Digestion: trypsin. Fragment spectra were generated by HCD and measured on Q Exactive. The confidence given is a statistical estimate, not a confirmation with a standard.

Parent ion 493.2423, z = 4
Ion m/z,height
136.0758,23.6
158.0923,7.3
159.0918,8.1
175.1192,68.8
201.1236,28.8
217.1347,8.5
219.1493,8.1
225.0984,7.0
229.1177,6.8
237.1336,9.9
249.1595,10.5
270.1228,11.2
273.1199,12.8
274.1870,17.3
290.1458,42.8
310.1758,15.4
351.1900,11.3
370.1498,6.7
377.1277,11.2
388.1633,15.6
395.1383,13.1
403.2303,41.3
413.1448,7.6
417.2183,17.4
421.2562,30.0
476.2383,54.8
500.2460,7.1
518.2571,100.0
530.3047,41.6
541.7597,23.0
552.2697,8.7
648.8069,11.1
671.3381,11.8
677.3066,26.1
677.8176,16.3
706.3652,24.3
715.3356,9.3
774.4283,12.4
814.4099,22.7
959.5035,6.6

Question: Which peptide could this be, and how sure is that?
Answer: YSHVDLVHMVDGVDIDR (confidence 99%)

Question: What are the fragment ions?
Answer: y4 518.2571 | y1 175.1192 | b8^2 476.2383 | y2 290.1458 | y3 403.2303 | DL-CO internal 201.1236 | Imm-Y 136.0758 | b9^2 541.7597 | b7 814.4099 | b3 388.1633 | y2-NH3 273.1199 | b11^2 648.8069 | HV internal 237.1336 | b6 715.3356 | y1-NH3 158.0923 | y4-H2O 500.2460 | SH internal 225.0984 | DL internal 229.1177 | b3-H2O 370.1498

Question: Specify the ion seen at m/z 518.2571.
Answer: The ion y4 gives the peak at m/z 518.2571; it corresponds to the last 4 residues (DIDR), charge 1+.

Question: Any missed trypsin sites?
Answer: There are none.